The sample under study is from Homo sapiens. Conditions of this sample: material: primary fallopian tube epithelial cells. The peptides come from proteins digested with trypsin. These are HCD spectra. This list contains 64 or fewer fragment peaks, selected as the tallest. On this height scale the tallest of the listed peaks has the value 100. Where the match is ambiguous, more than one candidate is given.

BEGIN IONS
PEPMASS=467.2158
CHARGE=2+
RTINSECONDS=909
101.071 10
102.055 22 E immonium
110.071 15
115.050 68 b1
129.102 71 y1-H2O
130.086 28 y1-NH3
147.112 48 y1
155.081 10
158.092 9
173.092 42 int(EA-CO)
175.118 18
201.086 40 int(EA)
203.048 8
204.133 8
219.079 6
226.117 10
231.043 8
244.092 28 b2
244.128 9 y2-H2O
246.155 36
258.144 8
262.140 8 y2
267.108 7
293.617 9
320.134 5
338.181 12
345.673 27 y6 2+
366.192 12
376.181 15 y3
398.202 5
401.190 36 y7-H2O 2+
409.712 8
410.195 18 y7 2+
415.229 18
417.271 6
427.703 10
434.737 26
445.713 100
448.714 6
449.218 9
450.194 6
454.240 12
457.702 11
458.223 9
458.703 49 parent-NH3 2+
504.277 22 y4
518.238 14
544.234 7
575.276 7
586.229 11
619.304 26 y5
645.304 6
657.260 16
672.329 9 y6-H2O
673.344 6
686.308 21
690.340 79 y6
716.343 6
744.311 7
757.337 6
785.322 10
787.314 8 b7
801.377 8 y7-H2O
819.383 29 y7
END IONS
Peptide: [Carbamyl]-AEADKNDK
Estimated confidence: 0.99
PTMs: carbamylation on the N-terminus
Molecular formula: C36H60N12O17
Calculated monoisotopic mass: 932.4199 Da
Intensity explained: 56%
Measured neutral mass: 932.417 Da
Residues the ladder does not order: none